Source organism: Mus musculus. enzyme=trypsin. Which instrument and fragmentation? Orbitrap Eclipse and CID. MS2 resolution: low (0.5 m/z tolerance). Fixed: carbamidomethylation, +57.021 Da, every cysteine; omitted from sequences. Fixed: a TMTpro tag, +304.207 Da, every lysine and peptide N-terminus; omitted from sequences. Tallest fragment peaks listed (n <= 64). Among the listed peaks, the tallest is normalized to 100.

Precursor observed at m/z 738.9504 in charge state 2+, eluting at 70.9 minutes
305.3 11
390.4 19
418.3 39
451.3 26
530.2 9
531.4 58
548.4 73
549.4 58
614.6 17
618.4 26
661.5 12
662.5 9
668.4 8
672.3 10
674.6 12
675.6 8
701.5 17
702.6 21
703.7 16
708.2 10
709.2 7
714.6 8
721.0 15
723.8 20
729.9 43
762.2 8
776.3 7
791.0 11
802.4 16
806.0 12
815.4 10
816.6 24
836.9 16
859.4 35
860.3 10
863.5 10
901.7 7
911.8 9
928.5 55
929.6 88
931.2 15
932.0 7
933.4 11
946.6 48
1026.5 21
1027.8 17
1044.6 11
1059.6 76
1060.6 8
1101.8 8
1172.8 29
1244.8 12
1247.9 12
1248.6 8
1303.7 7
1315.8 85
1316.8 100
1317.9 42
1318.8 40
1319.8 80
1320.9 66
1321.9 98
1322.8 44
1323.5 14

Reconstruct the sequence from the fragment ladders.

The neutral mass calculated from the precursor m/z 738.9504 and charge 2+ is 1475.886 Da.

y-ion ladder, read starting at the C-terminus, from H2O plus a proton (19.018):
y1 451.3: +432.3 = K(+304.21)
y3 701.5: +250.2 = possibly H + L/I, or S + Y
y4 802.4: +100.9 = T
y5 859.4: +57.0 = G
y6 946.6: +87.2 = S
y7 1059.6: +113.0 = L/I
Remaining mass between the last y ion and MH+: 417.3 = L/I with the terminal +304.21

Beginning at a proton (1.007), read the b ions from the N-terminus:
b1 418.3: +417.3 = L/I with the terminal +304.21
b2 531.4: +113.1 = L/I
b3 618.4: +87.0 = S
b5 776.3: +157.9 = possibly A + S, or G + T
b6 863.5: +87.2 = S
b7 1026.5: +163.0 = Y
Between the last b ion and the whole peptide (MH+ - H2O): 432.4 = K(+304.21)

This spectrum was matched to LLSGTSYK, which has a computed mass of 1475.884 Da. The steps do not tell L from I, so the letters chosen there are not shown by the ladders.

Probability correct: 99%
Ions assigned:
ion	m/z
a1	390.4
b1	418.3
y1	451.3
y7(2+)	530.2
b2	531.4
b3	618.4
y3	701.5
precursor-18(2+)	729.9
b5	776.3
y4	802.4
y5	859.4
y5 iso1	860.3
b6	863.5
y6	946.6
b7	1026.5
y7	1059.6
y7 iso1	1060.6